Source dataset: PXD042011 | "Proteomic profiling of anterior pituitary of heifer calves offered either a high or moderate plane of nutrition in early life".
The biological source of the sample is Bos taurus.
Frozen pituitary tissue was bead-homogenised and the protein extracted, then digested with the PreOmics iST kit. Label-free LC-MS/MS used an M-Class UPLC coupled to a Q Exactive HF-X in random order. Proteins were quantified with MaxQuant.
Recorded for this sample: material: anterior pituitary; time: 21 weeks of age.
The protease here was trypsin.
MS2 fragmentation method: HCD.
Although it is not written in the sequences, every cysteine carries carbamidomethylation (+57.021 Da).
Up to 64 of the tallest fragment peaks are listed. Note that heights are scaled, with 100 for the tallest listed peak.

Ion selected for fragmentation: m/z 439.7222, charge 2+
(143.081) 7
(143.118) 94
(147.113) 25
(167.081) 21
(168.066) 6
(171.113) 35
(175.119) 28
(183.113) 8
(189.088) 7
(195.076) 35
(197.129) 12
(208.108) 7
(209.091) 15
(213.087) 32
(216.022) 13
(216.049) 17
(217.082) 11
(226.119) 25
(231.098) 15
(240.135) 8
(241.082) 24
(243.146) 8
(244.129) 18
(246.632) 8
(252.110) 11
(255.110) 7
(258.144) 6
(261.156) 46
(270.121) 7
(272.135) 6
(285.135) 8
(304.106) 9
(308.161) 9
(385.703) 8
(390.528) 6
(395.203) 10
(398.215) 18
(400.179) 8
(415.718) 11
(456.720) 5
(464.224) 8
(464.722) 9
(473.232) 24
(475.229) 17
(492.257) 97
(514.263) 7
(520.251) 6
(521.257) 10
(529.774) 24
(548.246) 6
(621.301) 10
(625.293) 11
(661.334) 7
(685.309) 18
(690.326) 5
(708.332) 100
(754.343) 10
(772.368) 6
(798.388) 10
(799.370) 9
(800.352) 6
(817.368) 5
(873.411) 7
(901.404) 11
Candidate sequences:
- AVSEPGYR | secure
Elemental formula: C38H59N11O13; Precursor mass error: +0.5 ppm; Explained intensity: 39%; Bond coverage: 5 of 7; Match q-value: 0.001; Species: Bos taurus; Measured neutral mass: 877.430 Da; Residues the ladder does not order: A1-V2, G6-Y7
Peak annotations: y6 = 708.332, y4 = 492.257, a2 = 143.118, b2 = 171.113, y1 = 175.119, y4-NH3 = 475.229, y5 = 621.301, y3 = 395.203, b3-H2O = 240.135, y4²⁺ = 246.632, b3 = 258.144, y6-H2O = 690.326